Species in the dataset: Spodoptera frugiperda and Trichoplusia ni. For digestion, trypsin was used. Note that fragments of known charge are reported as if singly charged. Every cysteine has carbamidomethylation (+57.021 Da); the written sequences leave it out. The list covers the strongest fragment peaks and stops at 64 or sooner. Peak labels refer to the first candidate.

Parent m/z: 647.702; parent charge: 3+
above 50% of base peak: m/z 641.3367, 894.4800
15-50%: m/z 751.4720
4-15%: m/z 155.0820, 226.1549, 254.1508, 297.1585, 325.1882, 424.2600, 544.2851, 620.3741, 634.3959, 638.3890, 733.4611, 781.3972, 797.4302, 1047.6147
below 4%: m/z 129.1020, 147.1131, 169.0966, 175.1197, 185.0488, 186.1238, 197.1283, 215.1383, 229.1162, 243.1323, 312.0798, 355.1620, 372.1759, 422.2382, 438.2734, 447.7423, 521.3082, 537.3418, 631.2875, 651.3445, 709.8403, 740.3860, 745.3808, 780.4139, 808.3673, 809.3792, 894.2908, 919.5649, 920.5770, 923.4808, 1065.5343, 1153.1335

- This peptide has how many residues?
  A total of 19 residues.

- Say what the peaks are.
  y1 +R = 175.1197; y5 = 544.2851; y6 +P = 641.3367; y8 +GV = 797.4302; y9 +P = 894.4800; y9 2+ = 447.7423; b2 +VP = 197.1283; b4 +VQ = 424.2600; b5 +L = 537.3418; b6 +T = 638.3890; b7 +L = 751.4720; b9 +PA = 919.5649; b10 +Q = 1047.6147; b6-H2O = 620.3741; b7-H2O = 733.4611; internal PG = 155.0820; internal PA = 169.0966; internal LT = 215.1383; internal PGV = 254.1508; internal PAQ = 297.1585; internal PVQ = 325.1882; internal PVQL = 438.2734

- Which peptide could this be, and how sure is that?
  VPVQLTLPAQPGVPGSQPR - 98%

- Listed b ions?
  b2, b4, b5, b6, b7, b9 and b10.

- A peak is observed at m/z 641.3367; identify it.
  The peak at m/z 641.3367 belongs to y6, i.e. the last 6 residues (PGSQPR), charge 1+.